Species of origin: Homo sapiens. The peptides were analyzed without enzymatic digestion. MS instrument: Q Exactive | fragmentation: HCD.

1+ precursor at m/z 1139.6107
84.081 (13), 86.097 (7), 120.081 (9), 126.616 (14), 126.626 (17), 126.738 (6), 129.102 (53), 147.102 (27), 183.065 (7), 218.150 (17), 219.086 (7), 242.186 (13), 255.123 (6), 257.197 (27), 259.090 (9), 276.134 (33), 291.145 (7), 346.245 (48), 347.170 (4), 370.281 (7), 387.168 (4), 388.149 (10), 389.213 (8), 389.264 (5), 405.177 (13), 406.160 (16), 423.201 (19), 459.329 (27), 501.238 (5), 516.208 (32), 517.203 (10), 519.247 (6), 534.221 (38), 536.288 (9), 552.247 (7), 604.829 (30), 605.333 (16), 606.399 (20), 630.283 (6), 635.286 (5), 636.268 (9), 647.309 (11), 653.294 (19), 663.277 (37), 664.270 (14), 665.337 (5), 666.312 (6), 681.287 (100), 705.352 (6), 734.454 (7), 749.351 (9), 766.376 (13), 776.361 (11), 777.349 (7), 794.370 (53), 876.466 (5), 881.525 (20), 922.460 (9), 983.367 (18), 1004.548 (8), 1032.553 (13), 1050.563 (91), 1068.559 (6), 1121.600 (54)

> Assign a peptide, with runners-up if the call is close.
1. EEFQFIKKA: 99%

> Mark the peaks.
imm(K-NH3) 84.081, imm(L/I) 86.097, imm(F) 120.081, y(2) 218.150, int(IK) 242.186, int(KK) 257.197, b(2) 259.090, int(FQ) 276.134, y(3) 346.245, int(IKK) 370.281, int(EFQ-H2O) 387.168, int(EFQ) 405.177, b(3) 406.160, int(FQF) 423.201, y(4) 459.329, b(4)-H2O 516.208, b(4) 534.221, int(FQFI) 536.288, int(EFQF) 552.247, y(5) 606.399, a(5) 653.294, b(5)-H2O 663.277, b(5) 681.287, y(6) 734.454, a(6) 766.376, b(6)-H2O 776.361, b(6)-NH3 777.349, b(6) 794.370, y(7) 881.525, b(7) 922.460, b(8)-H2O 1032.553, b(8) 1050.563, precursor-H2O 1121.600